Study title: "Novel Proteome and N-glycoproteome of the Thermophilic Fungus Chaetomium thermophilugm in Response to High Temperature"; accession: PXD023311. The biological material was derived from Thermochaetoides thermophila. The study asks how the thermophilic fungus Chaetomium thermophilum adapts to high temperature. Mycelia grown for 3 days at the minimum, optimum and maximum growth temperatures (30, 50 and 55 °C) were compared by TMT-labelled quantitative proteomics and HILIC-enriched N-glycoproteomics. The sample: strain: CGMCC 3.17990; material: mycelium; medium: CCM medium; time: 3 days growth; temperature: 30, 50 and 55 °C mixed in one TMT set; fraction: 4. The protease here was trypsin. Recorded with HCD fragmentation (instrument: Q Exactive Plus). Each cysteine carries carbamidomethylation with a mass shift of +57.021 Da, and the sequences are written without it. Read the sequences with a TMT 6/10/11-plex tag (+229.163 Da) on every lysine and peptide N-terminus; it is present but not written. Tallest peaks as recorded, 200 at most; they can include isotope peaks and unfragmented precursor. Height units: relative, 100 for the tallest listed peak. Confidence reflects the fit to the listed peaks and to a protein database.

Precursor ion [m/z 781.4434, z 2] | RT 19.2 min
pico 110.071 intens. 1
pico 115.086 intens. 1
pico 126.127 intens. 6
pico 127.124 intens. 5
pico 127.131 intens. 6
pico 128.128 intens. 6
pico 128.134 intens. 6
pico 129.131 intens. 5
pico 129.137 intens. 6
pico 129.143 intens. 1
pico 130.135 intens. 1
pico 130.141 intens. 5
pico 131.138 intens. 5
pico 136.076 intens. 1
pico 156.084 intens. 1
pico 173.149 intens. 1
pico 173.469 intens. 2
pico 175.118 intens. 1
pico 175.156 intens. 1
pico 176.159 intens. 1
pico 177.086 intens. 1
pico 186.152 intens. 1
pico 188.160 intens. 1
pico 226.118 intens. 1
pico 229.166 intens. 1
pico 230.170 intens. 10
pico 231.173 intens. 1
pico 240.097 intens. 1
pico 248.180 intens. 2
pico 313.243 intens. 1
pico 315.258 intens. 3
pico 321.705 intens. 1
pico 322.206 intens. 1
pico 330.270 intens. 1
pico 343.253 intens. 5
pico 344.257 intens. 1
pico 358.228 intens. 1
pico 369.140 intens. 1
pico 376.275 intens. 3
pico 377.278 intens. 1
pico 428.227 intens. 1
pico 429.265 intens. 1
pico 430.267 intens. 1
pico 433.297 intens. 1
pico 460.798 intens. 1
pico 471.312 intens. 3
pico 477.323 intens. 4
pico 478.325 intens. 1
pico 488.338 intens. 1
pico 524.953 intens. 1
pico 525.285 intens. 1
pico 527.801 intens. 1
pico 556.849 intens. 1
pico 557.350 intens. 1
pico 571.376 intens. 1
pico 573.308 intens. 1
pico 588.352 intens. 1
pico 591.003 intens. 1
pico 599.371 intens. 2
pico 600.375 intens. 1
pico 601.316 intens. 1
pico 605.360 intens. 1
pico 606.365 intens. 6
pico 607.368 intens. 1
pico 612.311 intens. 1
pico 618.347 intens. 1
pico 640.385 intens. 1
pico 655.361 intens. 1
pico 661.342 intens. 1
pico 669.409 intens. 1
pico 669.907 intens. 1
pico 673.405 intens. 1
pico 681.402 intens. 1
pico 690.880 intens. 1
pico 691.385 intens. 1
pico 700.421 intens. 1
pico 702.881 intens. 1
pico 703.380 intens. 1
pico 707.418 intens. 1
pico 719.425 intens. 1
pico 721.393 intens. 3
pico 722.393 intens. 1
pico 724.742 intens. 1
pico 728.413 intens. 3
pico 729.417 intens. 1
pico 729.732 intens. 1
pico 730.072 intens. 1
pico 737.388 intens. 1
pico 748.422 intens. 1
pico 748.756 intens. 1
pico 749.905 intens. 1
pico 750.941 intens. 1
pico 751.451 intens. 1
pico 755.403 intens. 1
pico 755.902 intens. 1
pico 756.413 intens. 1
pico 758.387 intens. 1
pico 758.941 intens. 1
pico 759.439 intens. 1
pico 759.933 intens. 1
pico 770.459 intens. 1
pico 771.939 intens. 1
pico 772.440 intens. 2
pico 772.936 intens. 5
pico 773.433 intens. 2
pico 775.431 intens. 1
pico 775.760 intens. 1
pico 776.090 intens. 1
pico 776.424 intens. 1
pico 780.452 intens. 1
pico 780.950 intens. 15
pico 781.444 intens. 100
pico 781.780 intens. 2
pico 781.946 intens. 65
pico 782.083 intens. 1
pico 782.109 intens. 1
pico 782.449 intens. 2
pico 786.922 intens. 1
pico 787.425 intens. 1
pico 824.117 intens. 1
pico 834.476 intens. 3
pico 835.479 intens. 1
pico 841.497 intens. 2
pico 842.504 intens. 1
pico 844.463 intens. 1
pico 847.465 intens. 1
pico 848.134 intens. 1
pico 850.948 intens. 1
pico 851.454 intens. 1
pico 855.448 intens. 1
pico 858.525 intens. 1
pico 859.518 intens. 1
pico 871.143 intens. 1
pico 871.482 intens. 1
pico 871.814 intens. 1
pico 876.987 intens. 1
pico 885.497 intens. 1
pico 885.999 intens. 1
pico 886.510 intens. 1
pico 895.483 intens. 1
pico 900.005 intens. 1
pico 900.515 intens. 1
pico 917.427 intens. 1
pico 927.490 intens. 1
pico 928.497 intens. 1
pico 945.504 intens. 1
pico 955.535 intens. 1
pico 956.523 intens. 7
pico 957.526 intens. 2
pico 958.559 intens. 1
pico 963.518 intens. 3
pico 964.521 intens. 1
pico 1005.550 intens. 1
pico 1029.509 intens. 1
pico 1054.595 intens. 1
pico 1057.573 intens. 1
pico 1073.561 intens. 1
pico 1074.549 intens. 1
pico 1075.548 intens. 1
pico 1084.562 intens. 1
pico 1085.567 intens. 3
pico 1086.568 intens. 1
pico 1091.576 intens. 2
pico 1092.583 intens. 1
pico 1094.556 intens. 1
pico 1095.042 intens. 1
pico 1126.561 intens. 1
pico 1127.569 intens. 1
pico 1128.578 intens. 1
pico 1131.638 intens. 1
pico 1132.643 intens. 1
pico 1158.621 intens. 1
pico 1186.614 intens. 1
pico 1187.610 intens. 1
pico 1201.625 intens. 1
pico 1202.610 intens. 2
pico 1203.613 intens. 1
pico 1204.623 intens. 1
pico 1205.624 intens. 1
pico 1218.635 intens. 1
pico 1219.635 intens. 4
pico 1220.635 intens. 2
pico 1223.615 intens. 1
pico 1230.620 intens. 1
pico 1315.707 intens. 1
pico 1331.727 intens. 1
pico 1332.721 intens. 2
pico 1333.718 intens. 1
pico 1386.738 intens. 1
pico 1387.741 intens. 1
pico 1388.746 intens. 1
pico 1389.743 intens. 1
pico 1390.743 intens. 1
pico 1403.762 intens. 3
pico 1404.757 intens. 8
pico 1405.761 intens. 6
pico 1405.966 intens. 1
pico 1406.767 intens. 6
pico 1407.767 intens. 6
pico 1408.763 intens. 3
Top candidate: IQQELDETK [high, 99%]
Chemical formula: C62[13C]8H118N14[15N]2O23 | Monoisotopic mass: 1560.8765 Da | Error: -2.7 ppm | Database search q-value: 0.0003 | From protein: Synaptobrevin homolog YKT6 (CTHT_0026260, G0S6C4) | Organism: Chaetomium thermophilum | Measured neutral mass: 1560.872 Da | Order taken from the database: none
Fragment assignments:
reporter 126.127
reporter 127.124
reporter 127.131
reporter 128.128
reporter 128.134
reporter 129.131
reporter 129.137
reporter 129.143
reporter 130.135
reporter 130.141
reporter 131.138
intact tag 230.170
intact tag iso1 231.173
a1 315.258
b1 343.253
b1 iso1 344.257
y1 376.275
y1 iso1 377.278
b2 471.312
y2 477.323
y2 iso1 478.325
a3 571.376
y3-H2O 588.352
b3 599.371
b3 iso1 600.375
y8-H2O 2+ 601.316
y3 606.365
y3 iso1 607.368
a4 700.421
y4-H2O 703.380
y4 721.393
y4 iso1 722.393
b4 728.413
b4 iso1 729.417
precursor-H2O 2+ 772.440
precursor-NH3 2+ 772.936
precursor-NH3 2+ iso1 773.433
precursor 2+ 781.444
precursor 2+ iso1 781.946
precursor 2+ iso2 782.449
y5 834.476
y5 iso1 835.479
b5 841.497
b5 iso1 842.504
y6-H2O 945.504
b6 956.523
b6 iso1 957.526
y6 963.518
y6 iso1 964.521
a7 1057.573
y7-H2O 1073.561
y7-NH3 1074.549
y7-NH3 iso1 1075.548
b7 1085.567
b7 iso1 1086.568
y7 1091.576
y7 iso1 1092.583
a8 1158.621
b8 1186.614
b8 iso1 1187.610
y8-H2O 1201.625
y8-NH3 1202.610
y8-NH3 iso1 1203.613
y8 1219.635
y8 iso1 1220.635